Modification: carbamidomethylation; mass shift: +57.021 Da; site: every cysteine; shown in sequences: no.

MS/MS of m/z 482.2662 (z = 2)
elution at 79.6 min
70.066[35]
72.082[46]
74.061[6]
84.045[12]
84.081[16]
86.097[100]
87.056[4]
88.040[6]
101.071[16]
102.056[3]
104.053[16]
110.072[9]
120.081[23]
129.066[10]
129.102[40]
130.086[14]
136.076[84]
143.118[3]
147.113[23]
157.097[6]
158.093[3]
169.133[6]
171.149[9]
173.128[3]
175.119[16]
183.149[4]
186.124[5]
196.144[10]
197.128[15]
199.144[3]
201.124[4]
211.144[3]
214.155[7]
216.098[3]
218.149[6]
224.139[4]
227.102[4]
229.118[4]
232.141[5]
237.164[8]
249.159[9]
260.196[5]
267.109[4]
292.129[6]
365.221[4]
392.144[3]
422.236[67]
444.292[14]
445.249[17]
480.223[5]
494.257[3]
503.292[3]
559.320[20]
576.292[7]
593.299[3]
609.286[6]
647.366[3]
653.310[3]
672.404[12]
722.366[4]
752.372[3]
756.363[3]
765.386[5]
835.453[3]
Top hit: GAYLDGVIR
Reliability: secure
PTMs: none
Elemental formula: C43H70N12O13
Explained intensity: 48%
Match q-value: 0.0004
Measured neutral mass: 962.518 Da
What each peak is: 175.119 = y1; 444.292 = y4; 559.320 = y5; 672.404 = y6; 129.066 = b2; 292.129 = b3; 158.093 = y1-17; 101.071 = a2; 129.102 = internal GV-28; 157.097 = internal GV; 201.124 = internal LD-28; 229.118 = internal LD; 72.082 = imm(V); 86.097 = imm(L/I); 88.040 = imm(D); 136.076 = imm(Y)

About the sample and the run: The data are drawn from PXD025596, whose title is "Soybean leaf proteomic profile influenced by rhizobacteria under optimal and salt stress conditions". Derived from Glycine max. The sample: material: leaf; setting: growth chamber, vermiculite; time: 28 days after planting. Digestion protease: trypsin. Analysis was carried out on Q Exactive HF.